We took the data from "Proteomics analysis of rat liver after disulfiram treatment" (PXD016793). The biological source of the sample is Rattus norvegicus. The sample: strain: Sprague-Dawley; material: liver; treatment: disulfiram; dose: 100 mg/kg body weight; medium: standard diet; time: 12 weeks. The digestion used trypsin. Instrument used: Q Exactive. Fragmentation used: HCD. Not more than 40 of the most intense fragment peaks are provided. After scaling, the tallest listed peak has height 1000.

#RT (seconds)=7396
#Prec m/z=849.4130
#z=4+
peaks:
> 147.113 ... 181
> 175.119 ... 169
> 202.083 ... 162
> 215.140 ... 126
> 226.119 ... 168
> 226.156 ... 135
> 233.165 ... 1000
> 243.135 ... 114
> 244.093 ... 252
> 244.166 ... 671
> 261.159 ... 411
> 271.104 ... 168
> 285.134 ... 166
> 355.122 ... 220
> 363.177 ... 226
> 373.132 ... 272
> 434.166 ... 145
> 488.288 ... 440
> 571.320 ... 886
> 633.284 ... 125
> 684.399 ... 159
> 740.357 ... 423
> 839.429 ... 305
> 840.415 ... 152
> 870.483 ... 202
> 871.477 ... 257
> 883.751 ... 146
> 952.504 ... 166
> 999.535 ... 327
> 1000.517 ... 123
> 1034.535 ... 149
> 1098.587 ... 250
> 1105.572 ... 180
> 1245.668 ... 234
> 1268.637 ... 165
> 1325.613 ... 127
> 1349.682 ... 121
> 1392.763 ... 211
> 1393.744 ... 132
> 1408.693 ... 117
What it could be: {"FLEDQIPQHPETTPSENYYAYHFVPFPK": 0.90}
Formula: C161H220N36O46
Calculated monoisotopic mass: 3393.5982 Da
Precursor error: +7.3 ppm
Protein: Manganese-dependent ADP-ribose/CDP-alcohol diphosphatase (Adprm, Q5M886)
Neutral mass: 3393.623 Da
Order not fixed by the main ion series: F1-L2, E3-Q5, P7-Y18, H22-V24, P25-F26
Peak assignments: 147.113 y1, 226.156 y2-H2O, 233.165 a2, 244.166 y2, 261.159 b2, 355.122 int(EDQ-H2O), 363.177 int(PQH), 373.132 int(EDQ), 488.288 y4, 633.284 b5, 871.477 y7, 883.751 y22+++, 1034.535 y8, 1105.572 y9, 1268.637 y10
Apparently also in the isolation window: NSSYFVEWIPNNVK (2+), giving 202.083 b2, 571.320 y5, 684.399 y6, 870.483 y7, 1098.587 y9